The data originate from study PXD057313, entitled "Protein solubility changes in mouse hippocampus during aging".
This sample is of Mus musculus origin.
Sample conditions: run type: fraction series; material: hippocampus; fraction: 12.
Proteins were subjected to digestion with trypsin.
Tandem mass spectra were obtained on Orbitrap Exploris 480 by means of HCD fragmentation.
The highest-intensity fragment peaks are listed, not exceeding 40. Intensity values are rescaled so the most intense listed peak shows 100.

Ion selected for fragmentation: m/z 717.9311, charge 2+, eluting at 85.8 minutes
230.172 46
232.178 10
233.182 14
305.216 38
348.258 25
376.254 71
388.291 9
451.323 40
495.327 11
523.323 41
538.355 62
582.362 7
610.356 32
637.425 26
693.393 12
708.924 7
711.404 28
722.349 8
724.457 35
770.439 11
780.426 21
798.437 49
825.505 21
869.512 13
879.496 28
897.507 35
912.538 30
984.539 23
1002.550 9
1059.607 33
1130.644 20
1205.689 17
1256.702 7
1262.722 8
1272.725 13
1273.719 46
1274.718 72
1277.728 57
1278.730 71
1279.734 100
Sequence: [TMTpro]-AFSTSVSK[TMTpro] (very high, 99%)
Molecular formula: C52[13C]14H109N11[15N]4O19; Calculated monoisotopic mass: 1433.8375 Da; Error: +7.0 ppm; Cleavages seen: 7 of 7; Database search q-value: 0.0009; Protein match: Phenylalanine--tRNA ligase alpha subunit (Farsa, Q8C0C7); Location: 180-187; Protein's organism: Mus musculus; Stretches of unproven order: none
Assigned peaks: 376.254 = b1; 538.355 = y2; 798.437 = b5; 523.323 = b2; 451.323 = y1; 305.216 = intact tag; 724.457 = y4; 897.507 = b6; 1059.607 = y7; 610.356 = b3; 912.538 = y6; 879.496 = b6-H2O; 711.404 = b4; 637.425 = y3; 348.258 = a1; 984.539 = b7; 780.426 = b5-H2O; 825.505 = y5; 869.512 = a6; 693.393 = b4-H2O; 770.439 = a5; 495.327 = a2; 582.362 = a3; 708.924 = p-H2O^2